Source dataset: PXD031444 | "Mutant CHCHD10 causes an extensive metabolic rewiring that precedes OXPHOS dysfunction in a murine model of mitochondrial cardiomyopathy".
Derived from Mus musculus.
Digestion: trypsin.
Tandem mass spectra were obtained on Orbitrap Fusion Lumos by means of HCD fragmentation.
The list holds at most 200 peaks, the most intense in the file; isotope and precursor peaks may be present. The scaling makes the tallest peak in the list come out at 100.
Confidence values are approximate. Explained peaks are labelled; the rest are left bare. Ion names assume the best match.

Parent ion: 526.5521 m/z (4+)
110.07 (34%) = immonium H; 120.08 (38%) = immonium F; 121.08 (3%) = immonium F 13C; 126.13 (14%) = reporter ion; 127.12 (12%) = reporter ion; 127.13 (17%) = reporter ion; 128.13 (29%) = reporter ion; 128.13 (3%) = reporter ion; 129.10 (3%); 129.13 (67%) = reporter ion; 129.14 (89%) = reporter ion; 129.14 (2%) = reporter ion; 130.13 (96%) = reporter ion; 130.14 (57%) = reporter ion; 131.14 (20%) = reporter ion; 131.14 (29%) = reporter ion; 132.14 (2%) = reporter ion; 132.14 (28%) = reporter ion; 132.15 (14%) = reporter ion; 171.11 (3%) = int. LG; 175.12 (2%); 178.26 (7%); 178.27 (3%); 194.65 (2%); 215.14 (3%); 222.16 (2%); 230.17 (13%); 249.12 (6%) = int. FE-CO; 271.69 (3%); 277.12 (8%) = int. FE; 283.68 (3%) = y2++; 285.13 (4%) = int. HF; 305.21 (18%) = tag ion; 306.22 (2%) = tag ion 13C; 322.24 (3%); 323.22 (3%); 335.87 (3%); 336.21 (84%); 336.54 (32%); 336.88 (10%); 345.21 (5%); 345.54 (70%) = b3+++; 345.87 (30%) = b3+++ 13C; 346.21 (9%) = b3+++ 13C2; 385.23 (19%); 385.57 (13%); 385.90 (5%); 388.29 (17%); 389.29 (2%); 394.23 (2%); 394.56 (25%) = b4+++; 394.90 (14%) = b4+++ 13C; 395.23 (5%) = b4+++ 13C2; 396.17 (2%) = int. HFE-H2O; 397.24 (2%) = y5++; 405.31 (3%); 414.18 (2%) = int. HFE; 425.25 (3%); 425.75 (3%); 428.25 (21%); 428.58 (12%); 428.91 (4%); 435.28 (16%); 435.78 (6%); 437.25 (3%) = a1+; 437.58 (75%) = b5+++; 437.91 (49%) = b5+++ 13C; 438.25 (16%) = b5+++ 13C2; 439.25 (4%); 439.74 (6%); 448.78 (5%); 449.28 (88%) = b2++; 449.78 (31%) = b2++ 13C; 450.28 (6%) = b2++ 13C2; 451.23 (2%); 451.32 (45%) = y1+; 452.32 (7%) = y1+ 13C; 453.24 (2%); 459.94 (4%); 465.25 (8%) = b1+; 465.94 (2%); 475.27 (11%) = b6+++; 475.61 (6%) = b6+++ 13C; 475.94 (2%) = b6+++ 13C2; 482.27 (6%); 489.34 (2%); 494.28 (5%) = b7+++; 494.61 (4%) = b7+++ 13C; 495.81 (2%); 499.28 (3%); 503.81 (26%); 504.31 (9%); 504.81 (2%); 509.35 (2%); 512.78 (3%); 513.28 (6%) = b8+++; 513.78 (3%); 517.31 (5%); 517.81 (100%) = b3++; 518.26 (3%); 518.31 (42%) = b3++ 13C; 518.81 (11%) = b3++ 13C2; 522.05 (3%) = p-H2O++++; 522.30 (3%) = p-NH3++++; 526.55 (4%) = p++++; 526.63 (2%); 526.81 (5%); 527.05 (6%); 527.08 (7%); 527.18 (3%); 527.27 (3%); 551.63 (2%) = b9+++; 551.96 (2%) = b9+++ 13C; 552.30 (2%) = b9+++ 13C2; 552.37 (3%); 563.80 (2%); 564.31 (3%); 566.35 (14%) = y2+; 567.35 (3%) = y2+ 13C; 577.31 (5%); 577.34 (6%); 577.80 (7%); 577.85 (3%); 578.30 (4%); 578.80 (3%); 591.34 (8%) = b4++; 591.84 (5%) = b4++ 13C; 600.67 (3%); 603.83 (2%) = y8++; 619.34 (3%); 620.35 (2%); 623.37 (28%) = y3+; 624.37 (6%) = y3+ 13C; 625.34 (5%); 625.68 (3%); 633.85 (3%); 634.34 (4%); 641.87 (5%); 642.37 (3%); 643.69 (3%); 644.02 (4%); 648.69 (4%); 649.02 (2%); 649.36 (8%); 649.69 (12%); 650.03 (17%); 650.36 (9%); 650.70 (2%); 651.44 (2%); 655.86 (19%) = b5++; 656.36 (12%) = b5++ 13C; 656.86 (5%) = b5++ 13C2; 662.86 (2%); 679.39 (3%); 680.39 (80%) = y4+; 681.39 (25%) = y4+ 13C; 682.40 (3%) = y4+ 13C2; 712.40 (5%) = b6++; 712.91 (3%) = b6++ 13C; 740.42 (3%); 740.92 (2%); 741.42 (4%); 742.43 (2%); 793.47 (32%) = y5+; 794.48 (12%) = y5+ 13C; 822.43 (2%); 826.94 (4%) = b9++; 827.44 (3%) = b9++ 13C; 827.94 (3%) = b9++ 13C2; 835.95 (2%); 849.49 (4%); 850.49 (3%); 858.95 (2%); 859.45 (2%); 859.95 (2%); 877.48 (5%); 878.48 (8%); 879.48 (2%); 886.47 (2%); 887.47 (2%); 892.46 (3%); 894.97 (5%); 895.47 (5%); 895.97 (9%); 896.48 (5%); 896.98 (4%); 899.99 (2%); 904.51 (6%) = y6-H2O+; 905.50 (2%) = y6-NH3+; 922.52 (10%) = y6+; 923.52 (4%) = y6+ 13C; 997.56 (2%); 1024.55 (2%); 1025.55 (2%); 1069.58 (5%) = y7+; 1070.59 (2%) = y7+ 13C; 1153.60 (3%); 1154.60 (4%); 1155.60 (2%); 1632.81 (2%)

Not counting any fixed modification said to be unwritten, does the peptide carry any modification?
Yes, list a TMTpro tag on the N-terminus, carbamidomethylation on C1, a TMTpro tag on K2 and a TMTpro tag on K10.

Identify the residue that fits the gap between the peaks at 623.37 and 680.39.
The separation is 57.02, consistent with glycine (G) at residue mass 57.02.

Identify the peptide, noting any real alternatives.
(tmtpro)-C(cam)K(tmtpro)HFELGGDK(tmtpro) 0.99

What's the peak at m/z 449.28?
The peak at m/z 449.28 is the ion b2++, which here means the first 2 residues (CK), charge 2+.

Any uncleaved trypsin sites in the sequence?
1: after K2.

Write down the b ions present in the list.
b1, b2, b3, b4, b5, b6, b7, b8 and b9.

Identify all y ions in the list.
y1, y2, y3, y4, y5, y6, y7 and y8.